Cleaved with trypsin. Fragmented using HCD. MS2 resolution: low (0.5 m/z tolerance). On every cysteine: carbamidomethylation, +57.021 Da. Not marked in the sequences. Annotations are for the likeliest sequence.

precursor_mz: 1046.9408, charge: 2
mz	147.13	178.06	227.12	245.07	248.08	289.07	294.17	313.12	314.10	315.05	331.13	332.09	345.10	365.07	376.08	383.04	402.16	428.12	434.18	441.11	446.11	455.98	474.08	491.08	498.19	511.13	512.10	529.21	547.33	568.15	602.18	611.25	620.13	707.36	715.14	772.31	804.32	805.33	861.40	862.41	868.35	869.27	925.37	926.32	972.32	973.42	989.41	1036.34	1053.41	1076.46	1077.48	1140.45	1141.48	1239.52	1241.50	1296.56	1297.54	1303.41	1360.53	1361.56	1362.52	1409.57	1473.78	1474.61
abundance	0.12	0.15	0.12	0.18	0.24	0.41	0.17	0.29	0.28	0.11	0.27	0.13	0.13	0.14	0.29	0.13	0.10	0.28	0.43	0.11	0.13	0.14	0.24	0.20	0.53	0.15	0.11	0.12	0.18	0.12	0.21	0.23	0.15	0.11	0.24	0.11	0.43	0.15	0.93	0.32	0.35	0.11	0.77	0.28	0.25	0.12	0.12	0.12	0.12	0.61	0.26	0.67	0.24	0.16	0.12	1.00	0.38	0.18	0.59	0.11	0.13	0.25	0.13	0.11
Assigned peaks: 147.13 = y(1) +K, 294.17 = y(2) +F, 441.11 = y(3) +M[+15.9949], 498.19 = y(4) +G, 611.25 = y(5) +L, 868.35 = y(7) +PC, 925.37 = y(8) +G, 1053.41 = y(9) +Q, 1140.45 = y(10) +S, 1303.41 = y(11) +Y, 1360.53 = y(12) +G, 1473.78 = y(13) +L, 245.07 = b(2) +ED, 332.09 = b(3) +S, 620.13 = b(5) +CQ, 227.12 = b(2)-H2O, 474.08 = b(4)-H2O, 602.18 = b(5)-H2O, 715.14 = b(6)-H2O, 772.31 = b(7)-H2O, 869.27 = y(7) iso1, 926.32 = y(8) iso1, 1141.48 = y(10) iso1, 1361.56 = y(12) iso1, 1474.61 = y(13) iso1
Candidates, best first:
  EDSCQLGYSQGPCLGM[+15.9949]FK: 0.99
PTMs: oxidation on M16 | Formula: C87H133N23O31S3 | Calculated monoisotopic mass: 2091.8700 Da | Precursor mass error: -1.4 ppm | Share of listed intensity explained: 39% | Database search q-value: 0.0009 | Observed mass: 2091.867 Da